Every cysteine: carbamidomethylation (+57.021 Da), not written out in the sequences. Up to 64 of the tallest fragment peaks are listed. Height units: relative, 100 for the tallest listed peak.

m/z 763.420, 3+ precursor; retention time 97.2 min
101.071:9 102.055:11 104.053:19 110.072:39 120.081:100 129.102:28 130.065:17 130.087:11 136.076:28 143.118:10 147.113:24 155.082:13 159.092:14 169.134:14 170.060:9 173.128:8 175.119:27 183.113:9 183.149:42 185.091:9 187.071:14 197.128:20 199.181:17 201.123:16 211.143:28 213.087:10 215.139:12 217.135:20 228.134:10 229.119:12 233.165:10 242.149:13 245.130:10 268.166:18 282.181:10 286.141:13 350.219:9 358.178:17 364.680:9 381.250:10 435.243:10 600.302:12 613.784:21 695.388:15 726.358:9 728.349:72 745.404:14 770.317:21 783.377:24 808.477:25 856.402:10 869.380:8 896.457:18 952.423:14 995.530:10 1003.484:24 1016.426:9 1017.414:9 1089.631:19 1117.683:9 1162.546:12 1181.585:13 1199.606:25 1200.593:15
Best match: PGLLWQLPLAPVFQPTSHMR [very strong]
Chemical formula: C108H166N28O25S
Calculated mass: 2287.2300 Da
Bonds covered: 10 of 19
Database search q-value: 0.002
Protein: Folylpolyglutamate synthase, mitochondrial (FPGS, Q05932)
Protein positions: 333-352
Neutral mass: 2287.238 Da
Order not shown by the fragments: P1-G2, W5-Q6, P8-A10, P11-V12, P15-M19
What each peak is: 175.119 [y_1] | 728.349 [y_6] | 364.680 [y_6^2] | 856.402 [y_7] | 1003.484 [y_8] | 1199.606 [y_10] | 600.302 [y_10^2] | 155.082 [b_2] | 268.166 [b_3] | 381.250 [b_4] | 695.388 [b_6] | 808.477 [b_7] | 1089.631 [b_10] | 1181.585 [y_10-H2O] | 169.134 [internal PV-CO] | 183.149 [internal LP-CO] | 197.128 [internal PV] | 211.143 [internal LP] | 242.149 [internal QL] | 282.181 [internal PLA] | 286.141 [internal PTS] | 101.071 [Q immonium] | 104.053 [M immonium] | 110.072 [H immonium] | 120.081 [F immonium] | 159.092 [W immonium]

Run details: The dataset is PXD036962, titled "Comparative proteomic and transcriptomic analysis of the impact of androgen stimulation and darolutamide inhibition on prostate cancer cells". Sample origin: Homo sapiens. Sample details: strain: VCaP; material: prostate cancer cell line. Proteins were subjected to digestion with trypsin. Instrument: Q Exactive Plus (fragmentation by HCD).